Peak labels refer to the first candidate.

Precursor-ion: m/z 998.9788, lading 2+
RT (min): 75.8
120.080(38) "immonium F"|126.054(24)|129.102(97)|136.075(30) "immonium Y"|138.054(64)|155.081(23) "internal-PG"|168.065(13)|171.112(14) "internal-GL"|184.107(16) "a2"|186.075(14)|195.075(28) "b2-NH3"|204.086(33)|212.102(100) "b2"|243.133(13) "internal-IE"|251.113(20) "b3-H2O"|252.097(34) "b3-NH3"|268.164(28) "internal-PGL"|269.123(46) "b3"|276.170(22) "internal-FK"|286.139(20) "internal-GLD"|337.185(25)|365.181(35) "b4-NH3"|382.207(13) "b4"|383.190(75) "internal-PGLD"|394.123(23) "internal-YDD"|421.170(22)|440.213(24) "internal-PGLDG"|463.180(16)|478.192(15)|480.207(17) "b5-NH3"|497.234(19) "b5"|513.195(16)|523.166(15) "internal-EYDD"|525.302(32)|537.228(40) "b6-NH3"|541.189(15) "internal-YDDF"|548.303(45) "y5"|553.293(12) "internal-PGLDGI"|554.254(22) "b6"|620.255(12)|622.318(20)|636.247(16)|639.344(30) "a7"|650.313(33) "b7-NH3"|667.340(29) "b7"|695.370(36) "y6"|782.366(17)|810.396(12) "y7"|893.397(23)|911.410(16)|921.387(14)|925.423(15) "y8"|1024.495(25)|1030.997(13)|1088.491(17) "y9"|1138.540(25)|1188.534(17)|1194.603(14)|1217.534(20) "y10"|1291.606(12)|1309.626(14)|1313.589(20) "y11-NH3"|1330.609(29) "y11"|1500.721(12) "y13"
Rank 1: NPGLDGIIEYDDFKLNSS
Confidence: 0.99
Modifications: none
Calculated mass: 1995.9426 Da
Error: +0.2 ppm
Intensity explained: 63%
Bonds covered: 12 of 17
Protein: Nuclear factor NF-kappa-B p100 subunit (NFKB2, Q00653)
Residues whose order the peaks leave open: N1-P2, K14-S18

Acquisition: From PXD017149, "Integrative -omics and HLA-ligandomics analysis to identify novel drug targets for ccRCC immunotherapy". Sample origin: Homo sapiens. Sample details: material: tumor tissue; clinical group: clear cell renal cell carcinoma; extract: HLA class II peptides (Tü39 and L243 immunoprecipitation). Measurement was carried out with no protease digestion. Measured on LTQ Orbitrap (HCD).